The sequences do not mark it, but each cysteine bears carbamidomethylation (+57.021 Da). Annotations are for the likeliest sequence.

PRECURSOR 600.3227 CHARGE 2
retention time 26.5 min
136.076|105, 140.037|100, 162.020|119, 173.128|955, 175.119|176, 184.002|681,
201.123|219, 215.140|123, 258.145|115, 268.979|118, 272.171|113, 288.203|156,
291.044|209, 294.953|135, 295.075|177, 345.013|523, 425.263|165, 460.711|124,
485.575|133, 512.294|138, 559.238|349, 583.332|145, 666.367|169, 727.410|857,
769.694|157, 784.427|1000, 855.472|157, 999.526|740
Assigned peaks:
173.128 → a2
175.119 → y1
201.123 → b2
215.140 → TL internal
258.145 → b3
272.171 → y2
727.410 → y7
784.427 → y8
855.472 → y9
999.526 → y11
Proposed sequence: SLGSAGPSGTLPR (0.99)
Mods: none
Molecular formula: C50H86N16O18
Cleavages seen: 7 of 12
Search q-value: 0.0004
Source protein: RelA-associated inhibitor (PPP1R13L, Q8WUF5)
Residues: 332-344
Species: Homo sapiens
Neutral mass: 1198.631 Da
Order not fixed by the main ion series: S1-L2, P7-L11

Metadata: In terms of species, the sample is from Homo sapiens. The digest was prepared with trypsin. Recorded with HCD fragmentation (instrument: Q Exactive).